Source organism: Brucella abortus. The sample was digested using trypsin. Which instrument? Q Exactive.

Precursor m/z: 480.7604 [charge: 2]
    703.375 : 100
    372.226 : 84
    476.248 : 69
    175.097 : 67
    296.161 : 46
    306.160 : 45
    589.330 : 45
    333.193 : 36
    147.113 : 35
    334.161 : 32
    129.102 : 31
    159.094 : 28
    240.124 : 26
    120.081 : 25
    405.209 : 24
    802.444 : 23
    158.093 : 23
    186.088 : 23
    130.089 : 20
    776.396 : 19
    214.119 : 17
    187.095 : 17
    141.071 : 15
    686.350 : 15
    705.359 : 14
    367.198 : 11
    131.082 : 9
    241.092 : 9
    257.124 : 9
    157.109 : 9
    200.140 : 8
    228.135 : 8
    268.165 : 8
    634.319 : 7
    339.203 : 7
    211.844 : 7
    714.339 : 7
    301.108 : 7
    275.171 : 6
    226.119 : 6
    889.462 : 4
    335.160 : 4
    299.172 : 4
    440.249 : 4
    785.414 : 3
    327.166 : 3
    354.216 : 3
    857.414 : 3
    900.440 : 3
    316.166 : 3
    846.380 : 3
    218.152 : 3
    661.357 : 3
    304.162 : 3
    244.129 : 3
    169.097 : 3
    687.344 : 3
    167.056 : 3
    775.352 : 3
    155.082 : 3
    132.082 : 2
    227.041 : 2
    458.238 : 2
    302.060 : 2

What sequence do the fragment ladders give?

The precursor at m/z 480.7604, charge 2+, has a neutral mass of 959.506 Da.

The y ions, taken from the C-terminus, build up from water plus a proton (19.018):
y2 304.162: +285.144 = a gap consistent with E + R, or V + W
y3 405.209: +101.047 = T
y4 476.248: +71.039 = A
y5 589.330: +113.082 = L/I
y6 703.375: +114.045 = N
y7 802.444: +99.069 = V
y8 889.462: +87.018 = S
Subtracting the last y ion from MH+: 71.05 = A

Reading, N- to C-terminus: ASVNLAT[285.144] (unresolved stretches are given as masses). Each L may be isoleucine.

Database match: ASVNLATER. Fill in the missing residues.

The gap of 285.144 is ER, calculated 285.144.
Total: 959.504 Da calculated, 959.506 Da from the precursor.

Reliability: high, 99%
Fragment matches:
- 304.162: y(2)
- 405.209: y(3)
- 476.248: y(4)
- 589.330: y(5)
- 703.375: y(6)
- 802.444: y(7)
- 889.462: y(8)
- 157.109: y(1)-H2O
- 158.093: y(1)-NH3
- 458.238: y(4)-H2O
- 686.350: y(6)-NH3
- 785.414: y(7)-NH3
- 131.082: a(2)
- 299.172: internal-NLA
Probably mixed in: NAAAFDPGAK, charge 2, m/z 481.24; its peaks: y(1) 147.113, b(2) 186.088, y(2) 218.152, b(3) 257.124, y(3) 275.171, y(4) 372.226, y(6) 634.319, y(7) 705.359, y(8) 776.396